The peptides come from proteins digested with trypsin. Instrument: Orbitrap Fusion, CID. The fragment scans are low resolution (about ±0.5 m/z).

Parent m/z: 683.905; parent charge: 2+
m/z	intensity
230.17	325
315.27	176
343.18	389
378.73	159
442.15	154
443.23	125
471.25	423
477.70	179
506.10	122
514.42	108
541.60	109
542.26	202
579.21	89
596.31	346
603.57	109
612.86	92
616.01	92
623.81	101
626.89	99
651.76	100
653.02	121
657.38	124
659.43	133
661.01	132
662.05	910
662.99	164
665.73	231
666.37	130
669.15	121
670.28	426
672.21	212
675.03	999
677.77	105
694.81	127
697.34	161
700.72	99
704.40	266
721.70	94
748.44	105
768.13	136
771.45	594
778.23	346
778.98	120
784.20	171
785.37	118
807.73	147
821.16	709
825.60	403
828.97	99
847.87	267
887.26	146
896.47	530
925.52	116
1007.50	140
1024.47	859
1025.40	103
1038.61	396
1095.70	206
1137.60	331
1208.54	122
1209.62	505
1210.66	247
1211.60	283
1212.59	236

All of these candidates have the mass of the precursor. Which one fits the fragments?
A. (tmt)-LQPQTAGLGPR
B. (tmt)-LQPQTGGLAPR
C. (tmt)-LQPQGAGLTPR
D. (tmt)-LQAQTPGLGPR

Chosen: D ((tmt)-LQAQTPGLGPR).

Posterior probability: 99%
Fragment matches: 442.15 y4, 596.31 y6, 697.34 y7, 825.60 y8, 896.47 y9, 1024.47 y10, 343.18 b1, 471.25 b2, 542.26 b3, 670.28 b4, 771.45 b5, 925.52 b7, 1038.61 b8, 1095.70 b9, 1007.50 y10-NH3, 315.27 a1, 675.03 prec-H2O 2+, 1025.40 y10 13C